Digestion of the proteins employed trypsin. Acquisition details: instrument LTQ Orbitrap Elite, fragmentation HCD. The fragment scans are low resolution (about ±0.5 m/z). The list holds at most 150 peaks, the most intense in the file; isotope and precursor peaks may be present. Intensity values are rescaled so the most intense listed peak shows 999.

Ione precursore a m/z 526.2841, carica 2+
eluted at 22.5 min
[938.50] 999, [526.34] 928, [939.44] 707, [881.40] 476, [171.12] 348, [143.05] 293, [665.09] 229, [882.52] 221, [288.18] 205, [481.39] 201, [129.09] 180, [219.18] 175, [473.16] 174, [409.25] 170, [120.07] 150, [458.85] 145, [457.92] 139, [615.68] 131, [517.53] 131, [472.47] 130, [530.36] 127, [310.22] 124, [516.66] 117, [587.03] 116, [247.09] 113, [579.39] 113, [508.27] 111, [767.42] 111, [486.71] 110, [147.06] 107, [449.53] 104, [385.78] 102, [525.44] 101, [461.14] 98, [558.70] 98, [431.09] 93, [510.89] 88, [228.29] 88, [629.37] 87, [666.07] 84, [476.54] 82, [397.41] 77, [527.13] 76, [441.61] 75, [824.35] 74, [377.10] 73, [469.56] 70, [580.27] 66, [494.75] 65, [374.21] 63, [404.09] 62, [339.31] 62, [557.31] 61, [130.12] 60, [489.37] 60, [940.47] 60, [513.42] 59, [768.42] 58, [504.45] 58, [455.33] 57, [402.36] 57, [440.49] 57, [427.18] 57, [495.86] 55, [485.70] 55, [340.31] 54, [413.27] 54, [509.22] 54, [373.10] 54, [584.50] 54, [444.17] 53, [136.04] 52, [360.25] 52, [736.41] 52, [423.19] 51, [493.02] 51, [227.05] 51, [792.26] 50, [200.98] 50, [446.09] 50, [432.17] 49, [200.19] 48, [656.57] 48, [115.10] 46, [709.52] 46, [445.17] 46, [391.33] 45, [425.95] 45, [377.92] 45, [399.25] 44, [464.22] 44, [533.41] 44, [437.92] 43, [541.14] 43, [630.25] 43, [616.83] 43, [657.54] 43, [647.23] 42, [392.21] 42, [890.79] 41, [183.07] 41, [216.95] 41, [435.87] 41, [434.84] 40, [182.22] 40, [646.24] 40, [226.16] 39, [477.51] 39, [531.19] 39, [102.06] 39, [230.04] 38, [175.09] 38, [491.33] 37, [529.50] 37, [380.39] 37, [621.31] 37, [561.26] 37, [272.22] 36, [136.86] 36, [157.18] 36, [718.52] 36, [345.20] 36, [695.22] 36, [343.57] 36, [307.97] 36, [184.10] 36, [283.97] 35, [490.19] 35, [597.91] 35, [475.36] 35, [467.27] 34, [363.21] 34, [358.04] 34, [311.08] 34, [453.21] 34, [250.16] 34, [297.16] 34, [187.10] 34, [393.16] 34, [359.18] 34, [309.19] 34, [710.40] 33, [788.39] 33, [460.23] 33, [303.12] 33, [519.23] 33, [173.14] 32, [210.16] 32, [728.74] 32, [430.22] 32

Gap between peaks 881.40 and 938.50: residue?
A gap of 57.10 fits glycine (G), residue mass 57.02.

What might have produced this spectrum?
{"IGGGGMAVVYK": "confident"}

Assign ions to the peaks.
- 129.09: y1-H2O
- 136.04: Imm-Y
- 143.05: a2
- 147.06: y1
- 171.12: b2
- 200.19: a3
- 210.16: b3-H2O
- 310.22: y2
- 409.25: y3
- 473.16: b6
- 491.33: y4-NH3
- 508.27: y4
- 517.53: prec-H2O^2
- 579.39: y5
- 767.42: y7
- 768.42: y7 M+1
- 881.40: y9
- 882.52: y9 M+1
- 938.50: y10
- 939.44: y10 M+1

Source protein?
non-specific serine/threonine protein kinase (Ccel_1535, B8I261, Ruminiclostridium cellulolyticum), residues 16 to 26.